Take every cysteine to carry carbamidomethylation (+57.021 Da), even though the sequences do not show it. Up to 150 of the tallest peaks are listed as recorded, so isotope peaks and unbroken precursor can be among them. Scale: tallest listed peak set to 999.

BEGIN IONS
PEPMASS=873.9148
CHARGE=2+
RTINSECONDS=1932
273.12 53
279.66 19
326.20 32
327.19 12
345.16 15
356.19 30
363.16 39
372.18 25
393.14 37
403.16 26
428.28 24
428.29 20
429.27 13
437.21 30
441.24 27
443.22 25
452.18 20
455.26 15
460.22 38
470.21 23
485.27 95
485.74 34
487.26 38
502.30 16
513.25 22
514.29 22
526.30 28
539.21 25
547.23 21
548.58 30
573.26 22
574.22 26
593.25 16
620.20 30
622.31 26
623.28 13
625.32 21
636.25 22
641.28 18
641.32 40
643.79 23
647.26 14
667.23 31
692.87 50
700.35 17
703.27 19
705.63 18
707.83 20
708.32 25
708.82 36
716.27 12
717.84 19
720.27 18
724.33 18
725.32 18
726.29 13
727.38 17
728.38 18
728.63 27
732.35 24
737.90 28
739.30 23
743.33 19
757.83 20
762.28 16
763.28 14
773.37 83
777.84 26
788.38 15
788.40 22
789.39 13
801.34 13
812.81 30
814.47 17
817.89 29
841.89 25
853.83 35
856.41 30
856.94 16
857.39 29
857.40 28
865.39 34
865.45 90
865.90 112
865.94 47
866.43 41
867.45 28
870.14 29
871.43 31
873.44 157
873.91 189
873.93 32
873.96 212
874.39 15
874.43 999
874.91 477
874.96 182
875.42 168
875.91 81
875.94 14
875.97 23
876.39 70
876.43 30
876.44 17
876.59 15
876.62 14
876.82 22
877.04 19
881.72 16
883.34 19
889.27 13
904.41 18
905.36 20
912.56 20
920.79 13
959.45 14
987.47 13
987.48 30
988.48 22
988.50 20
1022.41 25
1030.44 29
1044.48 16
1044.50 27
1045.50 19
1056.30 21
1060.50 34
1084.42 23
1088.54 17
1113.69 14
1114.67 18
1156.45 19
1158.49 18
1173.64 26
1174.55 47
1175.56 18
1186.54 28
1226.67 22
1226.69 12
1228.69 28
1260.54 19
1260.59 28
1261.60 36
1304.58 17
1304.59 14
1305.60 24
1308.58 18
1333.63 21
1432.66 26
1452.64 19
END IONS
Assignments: 526.30 (y4); 641.32 (y5 +D); 788.40 (y6 +F); 987.48 (y8 +QA); 1088.54 (y9 +T); 1304.59 (y11 +ES); 1432.66 (y12 +Q); 773.37 (y13^2 +I); 443.22 (b4); 959.45 (b9); 485.74 (y8-17^2); 643.79 (y11-18^2); 707.83 (y12-18^2); 708.32 (y12-17^2); 641.28 (b6-18); 743.33 (b7-17); 865.39 (parent-17^2); 708.82 (y12-17^2 M+1); 988.48 (y8 M+1)
Candidate sequences:
1) NSIQESTQAFDEHLK	low, 55%
Precursor neutral mass: 1745.815 Da

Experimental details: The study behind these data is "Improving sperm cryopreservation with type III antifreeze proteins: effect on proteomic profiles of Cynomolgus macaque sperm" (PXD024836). Recorded for this sample: organism: Macaca fascicularis; material: sperm. Peptides were generated by digestion with trypsin. Analysis was carried out on timsTOF Pro.